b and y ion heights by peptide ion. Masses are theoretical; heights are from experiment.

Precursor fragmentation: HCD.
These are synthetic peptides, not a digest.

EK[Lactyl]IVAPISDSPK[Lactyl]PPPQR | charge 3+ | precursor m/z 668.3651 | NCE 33
175.119 27 y1
249.145 4 y4 2+
297.672 13 y5 2+
303.178 3 y2
330.166 15 b2
400.230 7 y3
443.250 8 b3
446.256 17 y7 2+
497.283 14 y4
513.279 3 b9 2+
542.318 4 b4
594.336 100 y5
613.356 19 b5
710.408 4 b6
891.505 34 y7
978.537 7 y8
1093.564 4 y9
1180.596 6 y10

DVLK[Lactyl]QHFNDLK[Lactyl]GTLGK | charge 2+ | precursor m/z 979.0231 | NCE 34
147.113 44 y1
204.134 100 y2
215.103 63 b2
317.218 47 y3
328.187 21 b3
418.266 15 y4
475.287 44 y5
528.303 26 b4
651.346 6 y11 2+
675.404 28 y6
788.488 19 y7
793.420 25 b6
871.975 7 y14 2+
903.515 12 y8
940.489 27 b7
1017.557 18 y9
1054.532 18 b8
1164.626 20 y10
1169.559 47 b9
1282.643 35 b10
1301.685 41 y11
1482.759 14 b11
1539.780 9 b12

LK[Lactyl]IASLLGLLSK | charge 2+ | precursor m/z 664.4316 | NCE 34
147.113 25 y1
234.145 14 y2
314.207 100 b2
347.229 17 y3
427.292 15 b3
498.329 10 b4
517.334 20 y5
630.419 25 y6
830.535 20 y8
901.572 63 y9
1014.656 71 y10

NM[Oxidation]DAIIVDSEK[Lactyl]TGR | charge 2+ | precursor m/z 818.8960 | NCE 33
175.119 23 y1
232.140 5 y2
262.086 32 b2
333.188 5 y3
377.113 34 b3
448.150 51 b4
533.304 9 y4
561.234 17 b5
662.347 3 y5
749.379 37 y6
864.406 38 y7
963.474 74 y8
1076.558 100 y9
1189.642 36 y10
1260.679 15 y11
1375.706 23 y12

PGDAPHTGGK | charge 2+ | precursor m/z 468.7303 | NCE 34
147.113 100 y1
155.081 15 b2
204.134 9 y2
261.156 20 y3
362.203 12 y4
367.167 5 b8 2+
499.262 26 y5
596.315 6 y6

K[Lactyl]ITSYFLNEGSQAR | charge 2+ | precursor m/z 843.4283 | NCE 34
175.119 19 y1
246.156 4 y2
314.207 31 b2
374.215 3 y3
415.255 28 b3
461.247 4 y4
502.287 4 b4
511.257 5 y9 2+
518.268 27 y5
520.277 1 b8 2+
647.311 12 y6
665.350 1 b5
761.354 37 y7
812.419 1 b6
874.438 38 y8
1021.506 59 y9
1184.569 30 y10
1271.601 40 y11
1312.642 2 b11
1372.649 100 y12
1485.733 8 y13

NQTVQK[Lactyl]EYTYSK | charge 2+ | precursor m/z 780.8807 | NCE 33
147.113 43 y1
234.145 26 y2
243.109 31 b2
344.156 27 b3
443.225 7 b4
723.859 33 y11 2+
1118.536 100 y8
1217.605 35 y9
1318.652 19 y10
1327.616 17 b10
1414.649 10 b11
1446.711 11 y11

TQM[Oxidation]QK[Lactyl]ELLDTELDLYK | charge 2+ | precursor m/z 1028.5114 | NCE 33
147.113 62 y1
230.114 100 b2
310.176 39 y2
423.260 44 y3
538.287 58 y4
651.371 45 y5
834.366 31 b6
881.461 57 y7
947.450 36 b7
996.488 77 y8
1109.573 95 y9
1351.699 84 y11

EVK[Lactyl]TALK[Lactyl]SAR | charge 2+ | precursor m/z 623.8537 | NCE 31
175.119 34 y1
229.118 8 b2
246.156 8 y2
333.188 37 y3
409.740 1 y7 2+
429.234 8 b3
509.798 20 y8 2+
530.282 2 b4
533.304 24 y4
601.319 1 b5
646.388 39 y5
717.425 44 y6
818.473 100 y7
914.519 1 b7
1018.589 34 y8

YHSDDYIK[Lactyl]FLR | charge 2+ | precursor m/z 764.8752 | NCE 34
175.119 13 y1
288.203 2 y2
301.130 69 b2
388.162 5 b3
435.271 5 y3
503.188 1 b4
618.215 3 b5
635.388 8 y4
683.344 19 y10 2+
748.472 6 y5
781.279 1 b6
894.363 2 b7
911.535 21 y6
1026.562 16 y7
1094.479 1 b8
1141.589 23 y8
1228.621 100 y9
1241.547 1 b9
1365.680 1 y10

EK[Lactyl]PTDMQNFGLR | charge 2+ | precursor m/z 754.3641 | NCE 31
175.119 11 y1
288.203 3 y2
330.166 35 b2
345.224 8 y3
367.701 1 y6 2+
427.219 3 b3
433.221 2 y7 2+
492.293 8 y4
528.266 1 b4
589.785 38 y10 2+
606.336 10 y5
689.843 3 y11 2+
734.394 11 y6
774.334 1 b6
865.435 20 y7
902.392 1 b7
980.462 18 y8
1016.435 1 b8
1081.510 13 y9
1178.562 100 y10
1220.525 1 b10
1378.678 1 y11

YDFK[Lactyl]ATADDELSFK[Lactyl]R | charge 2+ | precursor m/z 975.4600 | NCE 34
175.119 32 y1
279.098 24 b2
375.235 10 y2
426.166 5 b3
522.303 9 y3
609.336 24 y4
626.282 8 b4
697.319 5 b5
722.420 18 y5
851.462 26 y6
966.489 34 y7
1081.516 35 y8
1152.553 49 y9
1253.601 89 y10
1324.638 100 y11
1524.754 16 y12
1671.822 4 y13

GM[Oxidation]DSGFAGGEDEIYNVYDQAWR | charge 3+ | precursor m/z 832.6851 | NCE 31
175.119 33 y1
205.064 4 b2
320.091 2 b3
361.198 22 y2
407.123 4 b4
419.696 2 y6 2+
432.235 12 y3
464.145 1 b5
526.251 1 y8 2+
560.294 38 y4
611.213 4 b6
675.321 41 y5
682.250 7 b7
786.360 3 y12 2+
796.293 5 b9
838.384 100 y6
925.336 3 b10
937.453 16 y7
1040.363 1 b11
1051.496 27 y8
1169.405 8 b12
1214.559 19 y9
1282.489 9 b13
1327.643 4 y10
1559.595 6 b15
1757.777 2 y14
1885.835 1 y16